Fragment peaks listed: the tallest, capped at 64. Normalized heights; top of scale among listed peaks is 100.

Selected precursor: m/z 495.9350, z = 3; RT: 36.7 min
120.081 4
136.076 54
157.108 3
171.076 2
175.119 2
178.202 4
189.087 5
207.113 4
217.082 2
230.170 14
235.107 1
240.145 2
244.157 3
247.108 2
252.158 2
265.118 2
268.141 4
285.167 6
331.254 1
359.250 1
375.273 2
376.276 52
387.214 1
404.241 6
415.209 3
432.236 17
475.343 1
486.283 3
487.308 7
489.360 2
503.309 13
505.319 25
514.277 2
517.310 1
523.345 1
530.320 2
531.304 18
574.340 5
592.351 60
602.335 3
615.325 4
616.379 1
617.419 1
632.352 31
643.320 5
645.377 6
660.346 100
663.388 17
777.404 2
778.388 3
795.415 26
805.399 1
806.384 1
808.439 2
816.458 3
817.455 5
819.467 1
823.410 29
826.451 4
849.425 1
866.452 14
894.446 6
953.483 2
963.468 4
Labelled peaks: {"660.346": "b5", "592.351": "y3", "136.076": "immonium Y", "376.276": "y1", "632.352": "a5", "823.410": "b6", "795.415": "a6", "505.319": "y2", "531.304": "b4", "663.388": "y4", "432.236": "b3", "230.170": "tag ion", "866.452": "a7", "503.309": "a4", "487.308": "y2-H2O", "404.241": "a3", "894.446": "b7", "645.377": "y4-H2O", "285.167": "b2", "189.087": "int(SE-CO)", "643.320": "b5-NH3", "574.340": "y3-H2O", "120.081": "immonium F", "826.451": "y5", "963.468": "b8-H2O", "268.141": "b2-NH3", "207.113": "int(YA-CO)", "244.157": "y2-H2O^2", "415.209": "b3-NH3", "514.277": "b4-NH3", "217.082": "int(SE)", "808.439": "y5-H2O", "235.107": "int(YA)", "806.384": "b6-NH3", "805.399": "b6-H2O", "359.250": "y1-NH3"}
Interpretation: RQFVEYASEK(tmt) - firm, 99%
Formula: C64[13C]4H105N16[15N]O20 | Calculated mass: 1484.7826 Da | Error: +0.4 ppm | Share of listed intensity explained: 90% | Bond coverage: 8 of 9 | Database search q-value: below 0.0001 | Source protein: Mitofusin-2 (Mfn2, Q80U63) | Protein positions: 663-672 | Protein's organism: Mus musculus

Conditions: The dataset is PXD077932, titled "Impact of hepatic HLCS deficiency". This sample is of Mus musculus origin. Proteolysis was carried out with trypsin. MS2 spectra: HCD, acquired on Orbitrap Fusion Lumos.